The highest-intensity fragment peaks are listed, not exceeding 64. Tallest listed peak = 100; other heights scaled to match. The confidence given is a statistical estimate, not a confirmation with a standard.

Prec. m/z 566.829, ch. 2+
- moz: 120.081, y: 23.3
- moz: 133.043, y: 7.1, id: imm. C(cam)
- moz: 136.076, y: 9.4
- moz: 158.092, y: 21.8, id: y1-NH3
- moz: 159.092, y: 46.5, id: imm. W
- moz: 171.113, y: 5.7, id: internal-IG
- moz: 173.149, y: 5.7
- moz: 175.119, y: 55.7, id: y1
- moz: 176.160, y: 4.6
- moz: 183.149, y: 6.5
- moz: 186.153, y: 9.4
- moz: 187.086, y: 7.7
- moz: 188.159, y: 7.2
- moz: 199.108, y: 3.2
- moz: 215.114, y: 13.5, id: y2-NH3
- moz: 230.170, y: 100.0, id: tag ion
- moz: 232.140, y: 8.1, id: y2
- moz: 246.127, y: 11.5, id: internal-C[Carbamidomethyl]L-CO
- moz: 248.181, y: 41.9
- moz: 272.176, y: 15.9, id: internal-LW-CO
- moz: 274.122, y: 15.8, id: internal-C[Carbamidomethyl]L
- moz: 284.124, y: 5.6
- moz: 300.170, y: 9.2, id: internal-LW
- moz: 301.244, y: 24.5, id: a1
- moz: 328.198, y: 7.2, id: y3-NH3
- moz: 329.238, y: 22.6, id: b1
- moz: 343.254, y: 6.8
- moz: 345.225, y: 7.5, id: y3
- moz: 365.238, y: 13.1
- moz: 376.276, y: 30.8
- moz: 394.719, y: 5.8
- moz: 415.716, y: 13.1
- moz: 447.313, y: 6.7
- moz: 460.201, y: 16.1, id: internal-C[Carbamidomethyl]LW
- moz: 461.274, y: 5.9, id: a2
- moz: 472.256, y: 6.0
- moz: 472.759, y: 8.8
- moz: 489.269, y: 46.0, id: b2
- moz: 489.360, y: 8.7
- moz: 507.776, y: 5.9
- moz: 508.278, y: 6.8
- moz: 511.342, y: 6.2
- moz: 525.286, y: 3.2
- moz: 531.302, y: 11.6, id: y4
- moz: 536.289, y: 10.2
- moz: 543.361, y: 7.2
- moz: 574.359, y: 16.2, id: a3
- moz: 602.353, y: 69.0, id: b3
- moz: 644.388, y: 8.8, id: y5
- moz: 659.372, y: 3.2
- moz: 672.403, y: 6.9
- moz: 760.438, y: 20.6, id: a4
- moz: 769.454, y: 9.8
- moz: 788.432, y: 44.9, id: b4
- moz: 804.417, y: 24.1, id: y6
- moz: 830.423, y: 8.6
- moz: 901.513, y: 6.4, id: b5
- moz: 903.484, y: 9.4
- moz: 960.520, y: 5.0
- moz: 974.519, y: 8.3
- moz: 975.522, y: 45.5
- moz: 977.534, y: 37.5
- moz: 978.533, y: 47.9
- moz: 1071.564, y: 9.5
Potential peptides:
#1 [TMT6plex]-VC[Carbamidomethyl]LWIGR | high, 99%
Modifications: a TMT 6/10/11-plex tag on the N-terminus and carbamidomethylation on C2
Molecular formula: C49[13C]4H86N13[15N]O11S
Calculated mass: 1131.6426 Da
Intensity explained: 59%
Protein match: Prolow-density lipoprotein receptor-related protein 1 (LRP1, Q07954)
Residues: 3708-3714
Organism: Homo sapiens
Observed mass: 1131.643 Da
Order not shown by the fragments: none

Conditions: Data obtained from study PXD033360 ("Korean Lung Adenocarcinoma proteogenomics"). Organism(s): Homo sapiens. Sample conditions: material: lung tissue; clinical group: never-smoker lung adenocarcinoma without EGFR or ALK alteration; extract: tryptic peptides, high-pH reversed-phase fraction, global proteome; fraction: 3. The digest was prepared with trypsin. The instrument in this experiment was Q Exactive; ions were fragmented by HCD.